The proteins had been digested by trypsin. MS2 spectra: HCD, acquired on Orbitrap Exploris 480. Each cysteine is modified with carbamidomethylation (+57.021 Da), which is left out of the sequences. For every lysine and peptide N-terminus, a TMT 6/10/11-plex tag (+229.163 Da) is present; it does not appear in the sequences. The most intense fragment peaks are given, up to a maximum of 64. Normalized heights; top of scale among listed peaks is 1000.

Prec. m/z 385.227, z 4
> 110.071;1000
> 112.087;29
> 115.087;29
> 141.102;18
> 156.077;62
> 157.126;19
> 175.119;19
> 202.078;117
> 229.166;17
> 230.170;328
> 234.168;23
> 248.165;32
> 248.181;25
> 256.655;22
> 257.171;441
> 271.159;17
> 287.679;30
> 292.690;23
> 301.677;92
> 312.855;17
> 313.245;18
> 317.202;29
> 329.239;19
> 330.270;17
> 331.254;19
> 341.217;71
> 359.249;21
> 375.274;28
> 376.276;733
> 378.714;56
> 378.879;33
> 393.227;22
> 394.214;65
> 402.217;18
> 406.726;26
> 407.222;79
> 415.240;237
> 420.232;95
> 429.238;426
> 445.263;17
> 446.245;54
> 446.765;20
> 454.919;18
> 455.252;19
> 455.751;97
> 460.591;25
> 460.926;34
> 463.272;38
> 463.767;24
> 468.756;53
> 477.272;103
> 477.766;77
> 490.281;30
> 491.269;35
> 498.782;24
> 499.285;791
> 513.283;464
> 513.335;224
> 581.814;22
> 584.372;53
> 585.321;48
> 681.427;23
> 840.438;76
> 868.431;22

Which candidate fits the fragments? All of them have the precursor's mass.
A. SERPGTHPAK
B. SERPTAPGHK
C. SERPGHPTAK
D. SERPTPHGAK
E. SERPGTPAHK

E. Matched b and y ions stand at 10 for A, 9 for B, 7 for C, 6 for D and 16 for E.

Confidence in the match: confident
Fragment ions: 110.071 -> Imm-H; 112.087 -> Imm-R-NH3; 230.170 -> cleaved tag; 257.171 -> y2++; 292.690 -> y3++; 301.677 -> b3++; 312.855 -> y7+++; 317.202 -> b1+; 341.217 -> y4++; 359.249 -> y1-NH3+; 376.276 -> y1+; 378.714 -> b5++; 420.232 -> b6-H2O++; 429.238 -> b6++; 446.245 -> b2+; 468.756 -> b7-H2O++; 477.766 -> b7++; 513.283 -> b8++; 513.335 -> y2+; 581.814 -> b9++; 584.372 -> y3+; 585.321 -> b3-NH3+; 681.427 -> y4+; 840.438 -> b6-NH3+